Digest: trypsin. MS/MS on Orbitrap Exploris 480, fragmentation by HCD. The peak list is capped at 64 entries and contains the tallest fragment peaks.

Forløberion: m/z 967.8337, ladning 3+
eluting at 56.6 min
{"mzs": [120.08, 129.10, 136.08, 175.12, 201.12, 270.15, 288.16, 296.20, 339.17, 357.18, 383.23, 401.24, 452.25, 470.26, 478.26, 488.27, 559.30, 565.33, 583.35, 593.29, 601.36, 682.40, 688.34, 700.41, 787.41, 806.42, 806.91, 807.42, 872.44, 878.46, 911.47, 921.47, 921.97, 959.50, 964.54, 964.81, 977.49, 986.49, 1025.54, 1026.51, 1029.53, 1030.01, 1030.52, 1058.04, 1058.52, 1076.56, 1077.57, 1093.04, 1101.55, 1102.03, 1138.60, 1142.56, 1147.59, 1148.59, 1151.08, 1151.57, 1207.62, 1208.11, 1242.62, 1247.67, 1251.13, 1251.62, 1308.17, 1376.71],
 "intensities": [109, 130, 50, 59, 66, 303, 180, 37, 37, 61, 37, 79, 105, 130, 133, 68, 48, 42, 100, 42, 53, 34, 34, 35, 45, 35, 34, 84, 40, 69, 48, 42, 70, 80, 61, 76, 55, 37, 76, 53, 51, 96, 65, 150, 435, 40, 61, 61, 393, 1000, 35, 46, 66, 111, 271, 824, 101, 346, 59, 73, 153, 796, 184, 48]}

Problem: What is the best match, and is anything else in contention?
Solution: SSLLSLVSGSEVMARDMLFATLDTTTR
Probability correct: 0.99

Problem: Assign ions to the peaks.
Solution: 120.08 imm F | 175.12 y1 | 201.12 internal SL | 270.15 b3-H2O | 288.16 b3 | 383.23 b4-H2O | 401.24 b4 | 470.26 b5-H2O | 478.26 y4 | 488.27 b5 | 583.35 b6-H2O | 593.29 y5 | 601.36 b6 | 682.40 b7-H2O | 700.41 b7 | 806.42 y14^2 | 807.42 y7 | 878.46 y8 | 921.47 y16^2 | 921.97 y16^2 13C | 977.49 y17-NH3^2 | 1025.54 y9 | 1058.04 y19^2 | 1101.55 y20^2 | 1138.60 y10 | 1142.56 y21-NH3^2 | 1151.08 y21^2 | 1207.62 y22^2 | 1242.62 y23-NH3^2 | 1251.13 y23^2 | 1251.62 y11-H2O

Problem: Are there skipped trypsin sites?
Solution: Cleavage did not occur after R15; the total is 1.

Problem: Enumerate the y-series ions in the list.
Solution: y1, y4, y5, y7, y8, y9, y10, y14, y16, y19, y20, y21, y22 and y23.

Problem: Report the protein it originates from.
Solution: GTPase HflX (hflX, B2UPE7), residues 225 to 251.